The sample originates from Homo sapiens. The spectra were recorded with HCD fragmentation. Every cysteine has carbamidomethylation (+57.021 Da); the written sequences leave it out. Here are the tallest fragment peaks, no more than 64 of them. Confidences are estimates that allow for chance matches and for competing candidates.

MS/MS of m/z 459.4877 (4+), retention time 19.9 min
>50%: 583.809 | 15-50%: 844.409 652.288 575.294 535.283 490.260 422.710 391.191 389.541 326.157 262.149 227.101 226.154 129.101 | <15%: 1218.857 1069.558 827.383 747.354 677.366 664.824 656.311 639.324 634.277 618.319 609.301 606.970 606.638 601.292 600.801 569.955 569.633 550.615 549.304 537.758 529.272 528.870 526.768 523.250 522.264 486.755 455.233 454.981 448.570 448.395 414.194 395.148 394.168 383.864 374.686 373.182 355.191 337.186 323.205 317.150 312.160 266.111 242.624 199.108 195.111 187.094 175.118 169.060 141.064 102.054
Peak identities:
| m/z | ion |
|---|---|
| 175.118 | y1 +R |
| 262.149 | y2 +S |
| 391.191 | y3 +E |
| 490.260 | y4 +V |
| 618.319 | y5 +Q |
| 747.354 | y6 +E |
| 844.409 | y7 +P |
| 422.710 | y7 2+ |
| 486.755 | y8 2+ +K |
| 1069.558 | y9 +P |
| 535.283 | y9 2+ |
| 583.809 | y10 2+ +P |
| 389.541 | y10 3+ |
| 550.615 | y14 3+ |
| 569.633 | y15 3+ +G |
| 609.301 | b11 2+ |
| 373.182 | y3-H2O |
| 187.094 | y3-H2O 2+ |
| 601.292 | y5-NH3 |
| 827.383 | y7-NH3 |
| 414.194 | y7-NH3 2+ |
| 526.768 | y9-NH3 2+ |
| 575.294 | y10-NH3 2+ |
| 639.324 | y11-H2O 2+ |
| 169.060 | b2-NH3 |
| 266.111 | b3-NH3 |
| 394.168 | b4-H2O |
| 395.148 | b4-NH3 |
| 522.264 | b5-H2O |
| 523.250 | b5-NH3 |
| 652.288 | b6-NH3 |
| 326.157 | b6-H2O 2+ |
| 374.686 | b7-H2O 2+ |
| 600.801 | b11-NH3 2+ |
| 664.824 | b12-NH3 2+ |
| 454.981 | prec-H2O 4+ |
| 455.233 | prec-NH3 4+ |
| 195.111 | internal PP |
| 199.108 | internal PE-CO |
| 226.154 | internal PK |
| 227.101 | internal PE |
| 323.205 | internal PPK |
| 102.054 | E immonium |
Putative IDs:
#1 QGPEKEPPKPEQVESR (almost certain, 99%)
PTMs: none
Elemental formula: C78H127N23O28
Theoretical neutral mass: 1833.9221 Da
Mass error: -0.2 ppm
Matched intensity: 79%
Cleavages seen: 12 of 15
From protein: Perilipin-3 (PLIN3, O60664)
Residues: 310-325
Organism: Homo sapiens
Precursor neutral mass: 1833.922 Da
Residues the ladder does not order: P3-E6